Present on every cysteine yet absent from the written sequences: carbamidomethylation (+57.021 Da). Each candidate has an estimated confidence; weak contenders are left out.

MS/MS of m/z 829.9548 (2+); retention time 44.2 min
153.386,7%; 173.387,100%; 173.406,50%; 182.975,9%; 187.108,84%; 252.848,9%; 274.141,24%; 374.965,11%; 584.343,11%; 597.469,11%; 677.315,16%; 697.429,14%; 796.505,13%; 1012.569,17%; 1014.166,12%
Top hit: AAGATVLLVTDPYLSPA
Match probability: 0.90
Mods: none
Calculated mass: 1657.8927 Da
Precursor mass error: +1.4 ppm
Matched intensity: 42%
Cleavages seen: 6 of 16
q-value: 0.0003
Protein: HTH-type transcriptional regulator RpiR (rpiR, A0A0D8FVC1)
Location: 207-223
Protein's organism: Ferrimicrobium acidiphilum
Precursor neutral mass: 1657.895 Da
Cleavage: one end was not made by the enzyme
Residues the ladder does not order: A1-L7, T10-D11, P12-L14, P16-A17
Peak identities: 187.108 y2 +PA, 274.141 y3 +S, 584.343 b7, 697.429 b8 +L, 796.505 b9 +V, 1012.569 b11 +TD

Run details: Sample organism: Ferrimicrobium acidiphilum DSM 19497. Digestion of the proteins employed trypsin. Setup: Orbitrap Fusion, HCD.